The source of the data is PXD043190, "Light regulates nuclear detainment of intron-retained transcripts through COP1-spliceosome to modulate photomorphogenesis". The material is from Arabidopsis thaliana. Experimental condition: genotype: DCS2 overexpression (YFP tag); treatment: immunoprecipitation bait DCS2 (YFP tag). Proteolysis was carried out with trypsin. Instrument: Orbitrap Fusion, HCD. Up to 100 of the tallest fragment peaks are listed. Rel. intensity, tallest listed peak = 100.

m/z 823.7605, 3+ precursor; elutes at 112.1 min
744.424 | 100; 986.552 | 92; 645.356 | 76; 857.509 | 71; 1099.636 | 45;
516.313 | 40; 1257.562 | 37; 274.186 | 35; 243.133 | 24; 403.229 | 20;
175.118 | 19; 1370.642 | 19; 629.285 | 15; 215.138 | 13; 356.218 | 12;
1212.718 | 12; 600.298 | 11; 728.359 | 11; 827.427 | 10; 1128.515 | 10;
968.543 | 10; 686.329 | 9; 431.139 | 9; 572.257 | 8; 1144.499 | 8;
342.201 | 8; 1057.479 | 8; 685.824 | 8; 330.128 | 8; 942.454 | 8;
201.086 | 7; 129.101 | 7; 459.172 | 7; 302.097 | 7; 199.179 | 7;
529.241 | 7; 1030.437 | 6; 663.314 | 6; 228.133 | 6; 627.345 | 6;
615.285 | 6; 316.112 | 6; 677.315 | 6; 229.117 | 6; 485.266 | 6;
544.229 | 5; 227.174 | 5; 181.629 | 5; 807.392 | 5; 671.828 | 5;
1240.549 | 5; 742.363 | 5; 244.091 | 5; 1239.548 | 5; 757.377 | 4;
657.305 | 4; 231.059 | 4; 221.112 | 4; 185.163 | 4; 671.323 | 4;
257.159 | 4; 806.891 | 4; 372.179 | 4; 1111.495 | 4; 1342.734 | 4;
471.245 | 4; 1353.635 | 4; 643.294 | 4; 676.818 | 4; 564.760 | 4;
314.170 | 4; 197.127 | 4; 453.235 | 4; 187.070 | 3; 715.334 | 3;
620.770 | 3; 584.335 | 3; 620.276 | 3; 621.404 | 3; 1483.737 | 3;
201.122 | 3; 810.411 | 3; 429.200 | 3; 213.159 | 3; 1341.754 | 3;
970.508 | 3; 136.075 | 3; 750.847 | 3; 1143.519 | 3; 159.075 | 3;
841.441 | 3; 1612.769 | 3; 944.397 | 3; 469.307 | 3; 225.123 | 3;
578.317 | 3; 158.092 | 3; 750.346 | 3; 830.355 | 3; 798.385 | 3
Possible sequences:
1. LNKEDQVDDAELLELVELEVR	99%
Elemental formula: C106H177N27O40
Monoisotopic mass: 2468.2646 Da
Observed mass: 2468.260 Da
Peak annotations: 158.092 = y1-NH3, 159.075 = int DA-CO, 175.118 = y1, 185.163 = int LV-CO, 187.070 = int DA, 199.179 = int LL-CO, 201.086 = int AE, 201.122 = int VE-CO, 213.159 = int LV, 215.138 = int EL-CO, 225.123 = int EL-H2O, 227.174 = int LL, 228.133 = b2, 229.117 = int VE, 231.059 = int DD, 243.133 = int EL, 244.091 = int DQ, 257.159 = y2-NH3, 274.186 = y2, 302.097 = int DDA, 314.170 = int AEL, 316.112 = int DAE, 330.128 = int VDD, 342.201 = int ELV, 356.218 = int ELL, 372.179 = int ELE, 403.229 = y3, 429.200 = int DAEL, 431.139 = int DDAE, 471.245 = int ELVE, 485.266 = b4, 516.313 = y4, 529.241 = b9^2, 564.760 = b10^2, 600.298 = b5, 620.276 = b11-H2O^2, 620.770 = b11-NH3^2, 627.345 = y5-H2O, 629.285 = b11^2, 645.356 = y5, 676.818 = b12-H2O^2, 677.315 = b12-NH3^2, 685.824 = b12^2, 686.329 = b12^2 iso1, 728.359 = b6, 742.363 = b13^2, 744.424 = y6, 798.385 = b14-NH3^2, 806.891 = b14^2, 807.392 = b14^2 iso1, 810.411 = b7-NH3, 827.427 = b7, 857.509 = y7, 942.454 = b8, 968.543 = y8-H2O, 986.552 = y8, 1057.479 = b9, 1099.636 = y9, 1111.495 = b10-NH3, 1128.515 = b10, 1212.718 = y10, 1239.548 = b11-H2O, 1240.549 = b11-NH3, 1257.562 = b11, 1341.754 = y11, 1353.635 = b12-NH3, 1370.642 = b12, 1483.737 = b13, 1612.769 = b14